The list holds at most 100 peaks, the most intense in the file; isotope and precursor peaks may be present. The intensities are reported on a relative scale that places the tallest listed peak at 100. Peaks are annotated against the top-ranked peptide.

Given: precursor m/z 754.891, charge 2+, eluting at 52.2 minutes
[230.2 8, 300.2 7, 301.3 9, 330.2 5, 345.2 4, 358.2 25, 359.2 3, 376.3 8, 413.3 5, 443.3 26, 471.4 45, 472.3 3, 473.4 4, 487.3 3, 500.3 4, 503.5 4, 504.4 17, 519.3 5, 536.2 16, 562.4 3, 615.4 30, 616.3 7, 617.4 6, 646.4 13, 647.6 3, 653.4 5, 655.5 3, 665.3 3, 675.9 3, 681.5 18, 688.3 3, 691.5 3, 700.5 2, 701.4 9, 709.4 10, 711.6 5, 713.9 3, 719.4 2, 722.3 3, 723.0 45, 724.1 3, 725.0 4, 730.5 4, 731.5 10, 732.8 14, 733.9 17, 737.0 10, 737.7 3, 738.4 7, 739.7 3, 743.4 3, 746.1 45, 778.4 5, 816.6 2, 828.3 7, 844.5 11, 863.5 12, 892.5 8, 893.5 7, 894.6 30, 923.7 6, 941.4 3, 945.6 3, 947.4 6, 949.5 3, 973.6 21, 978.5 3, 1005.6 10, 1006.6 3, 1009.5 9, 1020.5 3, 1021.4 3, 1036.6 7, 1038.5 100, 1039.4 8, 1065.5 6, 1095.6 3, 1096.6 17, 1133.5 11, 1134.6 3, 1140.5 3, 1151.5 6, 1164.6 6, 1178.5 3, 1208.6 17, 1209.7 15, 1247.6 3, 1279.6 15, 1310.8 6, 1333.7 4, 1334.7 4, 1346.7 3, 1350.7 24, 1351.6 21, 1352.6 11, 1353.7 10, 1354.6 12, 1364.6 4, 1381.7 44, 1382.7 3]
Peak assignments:
376.3,y(3) +NSR
536.2,y(4) +C(cam)
665.3,y(5) +E
828.3,y(6) +Y
941.4,y(7) +I
1038.5,y(8) +P
1151.5,y(9) +L
1208.6,y(10) +G
301.3,b(1) +(tmt)-A
358.2,b(2) +G
471.4,b(3) +L
681.5,b(5) +PI
844.5,b(6) +Y
973.6,b(7) +E
1247.6,b(9) +C(cam)N
1334.7,b(10) +S
1020.5,y(8)-H2O
1021.4,y(8)-NH3
330.2,a(2)
443.3,a(3)
816.6,a(6)
945.6,a(7)
1133.5,b(8) or y(9)-H2O
746.1,precursor-H2O(2+)
472.3,b(3)+i
1039.4,y(8)+i
1209.7,y(10)+i
Best candidate: (tmt)-AGLPIYEC(cam)NSR 0.99
Modifications: a TMT 6/10/11-plex tag on the N-terminus and carbamidomethylation on C8; Calculated monoisotopic mass: 1507.7656 Da; Bonds covered: 10 of 10; From protein: Histone-lysine N-methyltransferase SUV39H1 (SUV39H1, O43463); Protein positions: 215-225; Neutral mass: 1507.767 Da; Residues whose order the peaks leave open: none

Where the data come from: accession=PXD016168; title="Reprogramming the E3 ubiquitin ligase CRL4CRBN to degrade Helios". Species: Homo sapiens. Conditions of this sample: run type: fraction series; strain: Jurkat; material: cells; health: T-cell acute lymphoblastic leukemia cell line; time: 4 hours; tmt channels: vehicle (DMSO) x3, ALV1 1 µM, ALV2 1 µM; fraction: 3. The protease used was trypsin. MS2 spectra: CID, acquired on Orbitrap Fusion Lumos. Low-resolution MS/MS; allow 0.5 m/z on fragment masses.